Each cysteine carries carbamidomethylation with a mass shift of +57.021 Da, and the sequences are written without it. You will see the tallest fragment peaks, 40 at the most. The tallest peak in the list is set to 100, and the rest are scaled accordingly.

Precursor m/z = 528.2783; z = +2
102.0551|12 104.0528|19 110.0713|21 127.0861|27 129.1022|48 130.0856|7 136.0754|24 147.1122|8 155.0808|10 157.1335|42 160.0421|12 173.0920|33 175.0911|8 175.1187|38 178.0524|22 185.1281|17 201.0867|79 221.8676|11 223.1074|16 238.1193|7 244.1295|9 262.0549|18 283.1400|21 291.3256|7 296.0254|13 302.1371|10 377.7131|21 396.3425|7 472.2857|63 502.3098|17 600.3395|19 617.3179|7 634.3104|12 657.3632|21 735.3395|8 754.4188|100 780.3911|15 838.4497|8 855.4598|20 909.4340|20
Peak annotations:
mz,ion
175.1187,y1
472.2857,y4
600.3395,y5
657.3632,y6
754.4188,y7
377.7131,y7 2+
855.4598,y8
201.0867,b2
302.1371,b3
838.4497,y8-NH3
173.0920,a2
127.0861,internal PG-CO
155.0808,internal PG
283.1400,internal PGQ
102.0551,imm. E
Proposed peptide: AETPGQPLSR - 99%
Chemical formula: C44H74N14O16
Calculated mass: 1054.5407 Da

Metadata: enzyme=trypsin. Spectra from Orbitrap Fusion. The software merged each recognised isotope cluster into one peak at charge 1.